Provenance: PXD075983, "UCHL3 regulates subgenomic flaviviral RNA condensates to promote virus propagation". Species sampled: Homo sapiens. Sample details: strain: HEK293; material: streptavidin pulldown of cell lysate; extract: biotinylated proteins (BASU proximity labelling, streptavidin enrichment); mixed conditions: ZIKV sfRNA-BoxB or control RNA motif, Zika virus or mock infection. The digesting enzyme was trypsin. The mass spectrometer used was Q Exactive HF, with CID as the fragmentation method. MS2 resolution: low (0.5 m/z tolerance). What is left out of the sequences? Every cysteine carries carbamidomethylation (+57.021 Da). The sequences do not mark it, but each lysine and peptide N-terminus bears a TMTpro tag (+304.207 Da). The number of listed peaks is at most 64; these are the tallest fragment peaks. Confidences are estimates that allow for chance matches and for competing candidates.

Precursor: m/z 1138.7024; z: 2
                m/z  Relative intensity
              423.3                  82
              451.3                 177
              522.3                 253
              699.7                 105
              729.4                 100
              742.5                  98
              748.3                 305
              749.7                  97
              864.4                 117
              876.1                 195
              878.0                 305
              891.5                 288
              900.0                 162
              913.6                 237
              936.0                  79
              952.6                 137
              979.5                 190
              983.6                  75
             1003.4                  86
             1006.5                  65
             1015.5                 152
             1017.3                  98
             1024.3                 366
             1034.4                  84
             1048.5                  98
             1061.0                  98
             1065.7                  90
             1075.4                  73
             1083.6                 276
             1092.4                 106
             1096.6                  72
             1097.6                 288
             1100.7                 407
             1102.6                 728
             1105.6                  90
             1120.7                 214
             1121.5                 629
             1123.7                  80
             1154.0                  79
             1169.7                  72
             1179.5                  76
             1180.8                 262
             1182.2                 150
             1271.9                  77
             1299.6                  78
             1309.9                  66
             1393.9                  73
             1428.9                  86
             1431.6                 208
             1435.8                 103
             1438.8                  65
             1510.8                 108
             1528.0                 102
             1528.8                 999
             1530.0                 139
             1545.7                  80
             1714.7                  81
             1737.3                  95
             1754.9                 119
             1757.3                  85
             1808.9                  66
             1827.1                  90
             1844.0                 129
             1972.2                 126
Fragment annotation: 451.3 y1 | 522.3 y2 | 748.3 y4 | 1180.8 y5 | 1309.9 y6 | 1438.8 y7 | 936.0 y8²⁺ | 1096.6 b4 | 1528.8 b5 | 1754.9 b7 | 878.0 b7²⁺ | 913.6 b8²⁺ | 1510.8 b5-H2O | 1808.9 b8-NH3 | 1530.0 b5 M+1
Plausible peptides:
- TKEEKPEAK	secure
Modifications: only the fixed ones; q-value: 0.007; Protein match: Histone deacetylase 1 (HDAC1, Q13547); Residues: 465-473; Measured neutral mass: 2275.390 Da; Residues whose order the peaks leave open: P6-E7